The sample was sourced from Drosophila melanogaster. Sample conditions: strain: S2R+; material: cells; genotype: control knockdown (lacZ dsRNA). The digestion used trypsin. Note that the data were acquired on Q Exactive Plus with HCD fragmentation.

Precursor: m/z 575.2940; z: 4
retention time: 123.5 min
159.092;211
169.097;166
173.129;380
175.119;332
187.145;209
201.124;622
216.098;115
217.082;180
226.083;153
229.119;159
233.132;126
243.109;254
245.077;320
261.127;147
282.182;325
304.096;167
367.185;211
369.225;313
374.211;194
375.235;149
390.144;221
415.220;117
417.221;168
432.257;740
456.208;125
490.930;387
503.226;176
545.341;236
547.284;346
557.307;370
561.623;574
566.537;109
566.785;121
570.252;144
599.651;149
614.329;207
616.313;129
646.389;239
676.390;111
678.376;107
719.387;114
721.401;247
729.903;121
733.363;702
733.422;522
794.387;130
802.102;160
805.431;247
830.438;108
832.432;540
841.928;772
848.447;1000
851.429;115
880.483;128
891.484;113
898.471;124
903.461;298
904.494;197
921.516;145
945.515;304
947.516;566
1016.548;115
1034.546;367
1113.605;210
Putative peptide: NQM[+15.9949]ILPDDKNPAIVWDKER
How sure: near certain
Other candidates: nothing close
Calculated mass: 2297.1474 Da | Matched intensity: 50% | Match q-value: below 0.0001 | Protein: Secretory 16, isoform F (Sec16, M9PHF1) | Organism: Drosophila melanogaster
Matched peaks: 159.09 (immonium W); 169.10 (int(PA)); 175.12 (y1); 226.08 (b2-NH3); 233.13 (int(M[+15.9949]I-CO)); 243.11 (b2); 261.13 (int(M[+15.9949]I)); 282.18 (int(PAI)); 367.19 (y5²⁺); 374.21 (int(M[+15.9949]IL)); 390.14 (b3); 432.26 (y3); 456.21 (int(PDDK)); 490.93 (y12³⁺); 503.23 (b4); 547.28 (y4); 557.31 (y9²⁺); 561.62 (y14³⁺); 570.25 (int(PDDKN)); 614.33 (y10²⁺); 616.31 (b5); 678.38 (y11²⁺); 733.36 (y5); 832.43 (y6); 841.93 (y14²⁺); 898.47 (y15²⁺); 945.52 (y7); 1016.55 (y8); 1113.61 (y9)